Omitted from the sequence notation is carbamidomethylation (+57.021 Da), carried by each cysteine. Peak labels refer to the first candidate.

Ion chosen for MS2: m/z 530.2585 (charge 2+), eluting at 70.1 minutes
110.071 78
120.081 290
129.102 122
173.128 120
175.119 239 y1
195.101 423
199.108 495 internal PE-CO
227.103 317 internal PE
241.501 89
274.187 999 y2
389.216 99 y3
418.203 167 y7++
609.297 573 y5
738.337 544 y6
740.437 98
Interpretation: [Gln->pyro-Glu]-QLPEGYDVR
Confidence in the match: firm, 99%
Mods: cyclisation to pyroglutamate on the N-terminus; Elemental formula: C47H70N12O16; Precursor mass error: -0.8 ppm; Matched intensity: 74%; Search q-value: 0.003; Measured neutral mass: 1058.502 Da; Order not shown by the fragments: Q1-L2, G5-Y6

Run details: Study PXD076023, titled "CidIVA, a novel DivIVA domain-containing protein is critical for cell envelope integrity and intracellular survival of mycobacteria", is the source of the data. FLAG immunoprecipitation from cell lysates; reduction with TCEP, alkylation with iodoacetamide, trypsin digestion 16 h at 37 °C, C18 cleanup; LC-MS/MS on Orbitrap, Proteome Discoverer results. Experimental condition: organism: Mycobacterium smegmatis; material: cell lysate immunoprecipitate; treatment: anti-FLAG pull-down; time: 12 h growth. Peptides were produced with trypsin as the protease. The instrument was orbitrap, and the fragmentation method was HCD.